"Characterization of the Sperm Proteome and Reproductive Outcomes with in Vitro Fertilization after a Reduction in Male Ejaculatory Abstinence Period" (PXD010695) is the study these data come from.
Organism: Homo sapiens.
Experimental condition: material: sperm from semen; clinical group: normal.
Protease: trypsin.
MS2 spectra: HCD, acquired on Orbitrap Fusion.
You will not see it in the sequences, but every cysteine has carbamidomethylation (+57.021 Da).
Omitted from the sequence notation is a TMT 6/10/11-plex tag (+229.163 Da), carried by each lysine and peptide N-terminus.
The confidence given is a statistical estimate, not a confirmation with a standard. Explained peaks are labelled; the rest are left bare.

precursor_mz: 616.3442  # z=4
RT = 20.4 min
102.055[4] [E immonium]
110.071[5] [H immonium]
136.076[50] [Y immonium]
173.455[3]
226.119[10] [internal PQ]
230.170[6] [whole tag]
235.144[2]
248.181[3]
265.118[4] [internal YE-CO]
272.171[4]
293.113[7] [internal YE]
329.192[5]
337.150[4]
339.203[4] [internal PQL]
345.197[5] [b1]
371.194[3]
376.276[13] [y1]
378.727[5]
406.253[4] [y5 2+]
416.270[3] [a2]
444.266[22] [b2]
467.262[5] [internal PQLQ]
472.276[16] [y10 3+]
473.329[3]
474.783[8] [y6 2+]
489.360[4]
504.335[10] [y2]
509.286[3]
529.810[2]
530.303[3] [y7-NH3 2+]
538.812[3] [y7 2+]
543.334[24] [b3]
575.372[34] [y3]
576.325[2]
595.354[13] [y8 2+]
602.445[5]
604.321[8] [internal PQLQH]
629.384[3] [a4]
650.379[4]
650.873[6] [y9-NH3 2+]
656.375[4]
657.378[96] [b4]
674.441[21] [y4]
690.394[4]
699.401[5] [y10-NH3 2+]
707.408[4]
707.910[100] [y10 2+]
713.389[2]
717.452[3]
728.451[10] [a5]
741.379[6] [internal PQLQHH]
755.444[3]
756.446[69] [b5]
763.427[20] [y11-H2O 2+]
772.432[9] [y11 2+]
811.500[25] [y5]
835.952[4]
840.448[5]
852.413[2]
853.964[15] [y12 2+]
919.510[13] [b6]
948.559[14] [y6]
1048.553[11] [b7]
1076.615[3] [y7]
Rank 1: DVVNVYEPQLQHHVAQK (secure)
Chemical formula: C105[13C]8H178N28[15N]2O31
Organism: Homo sapiens
Measured neutral mass: 2461.348 Da